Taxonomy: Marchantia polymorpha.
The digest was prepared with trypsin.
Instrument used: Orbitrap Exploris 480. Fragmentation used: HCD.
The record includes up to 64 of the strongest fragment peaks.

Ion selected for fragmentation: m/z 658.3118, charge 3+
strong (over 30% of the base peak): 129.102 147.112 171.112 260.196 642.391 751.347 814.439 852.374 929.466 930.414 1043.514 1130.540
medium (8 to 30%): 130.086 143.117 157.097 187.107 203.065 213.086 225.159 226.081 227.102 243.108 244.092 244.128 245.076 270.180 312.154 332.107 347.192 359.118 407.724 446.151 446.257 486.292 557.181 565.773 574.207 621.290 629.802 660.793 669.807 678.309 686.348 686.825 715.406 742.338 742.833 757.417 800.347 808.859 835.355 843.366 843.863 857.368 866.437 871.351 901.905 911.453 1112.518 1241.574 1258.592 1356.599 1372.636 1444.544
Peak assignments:
  129.10 y1-H2O
  130.09 y1-NH3
  143.12 a2
  147.11 y1
  157.10 int(GV)
  171.11 b2
  187.11 int(VS)
  203.07 int(SD)
  226.08 int(EN-H2O)
  227.10 int(PE)
  243.11 int(NQ)
  244.09 int(EN)
  244.13 int(GVS)
  245.08 int(DE)
  260.20 y2
  270.18 b3
  332.11 int(SDE)
  359.12 int(DEN)
  407.72 y7++
  446.15 int(SDEN)
  486.29 y4
  565.77 y10++
  621.29 y11-NH3++
  629.80 y11++
  642.39 y5
  678.31 y12-NH3++
  686.83 y12++
  742.34 y13-H2O++
  742.83 y13-NH3++
  751.35 y13++
  757.42 y6
  800.35 y14-NH3++
  808.86 y14++
  814.44 y7
  843.37 y15-H2O++
  843.86 y15-NH3++
  852.37 y15++
  857.37 b16++
  901.91 y16++
  911.45 y8-H2O
  929.47 y8
  930.41 b9
  1043.51 y9
  1130.54 y10
  1241.57 y11-NH3
  1258.59 y11
  1372.64 y12
Shortlist:
1. LGVSDENQSNN[Deamidated]GDRPEIK - 98%
Modifications: deamidation on N11
Molecular formula: C79H129N25O34
Matched intensity: 87%
Bonds covered: 15 of 17
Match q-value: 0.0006